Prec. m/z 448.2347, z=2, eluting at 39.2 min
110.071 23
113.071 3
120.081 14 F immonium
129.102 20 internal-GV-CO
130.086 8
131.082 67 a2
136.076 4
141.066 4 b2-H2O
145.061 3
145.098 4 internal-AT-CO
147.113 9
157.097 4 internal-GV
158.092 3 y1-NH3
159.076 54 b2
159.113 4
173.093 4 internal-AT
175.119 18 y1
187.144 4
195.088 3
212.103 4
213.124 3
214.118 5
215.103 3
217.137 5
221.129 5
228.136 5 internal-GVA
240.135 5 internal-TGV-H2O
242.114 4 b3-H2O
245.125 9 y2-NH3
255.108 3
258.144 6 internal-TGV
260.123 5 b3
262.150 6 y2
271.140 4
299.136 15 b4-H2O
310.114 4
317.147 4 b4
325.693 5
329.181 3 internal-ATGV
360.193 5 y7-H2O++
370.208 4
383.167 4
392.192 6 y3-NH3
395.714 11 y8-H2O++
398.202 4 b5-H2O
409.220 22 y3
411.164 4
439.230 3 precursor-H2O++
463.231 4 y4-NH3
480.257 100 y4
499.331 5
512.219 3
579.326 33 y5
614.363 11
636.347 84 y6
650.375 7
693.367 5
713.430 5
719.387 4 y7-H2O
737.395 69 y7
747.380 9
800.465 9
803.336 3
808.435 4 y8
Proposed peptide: SATGVAFSR - 99%
Mods: none
Monoisotopic mass: 894.4559 Da
Cleavages seen: 8 of 8
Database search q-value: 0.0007
Observed mass: 894.455 Da
Order taken from the database: none

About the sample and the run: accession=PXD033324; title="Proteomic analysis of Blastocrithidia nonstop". Experimental condition: organism: Blastocrithidia nonstop; strain: p57; material: cells; extract: tryptic peptides (FASP). Proteolysis was carried out with trypsin. Which instrument and fragmentation? LTQ Orbitrap Elite and HCD.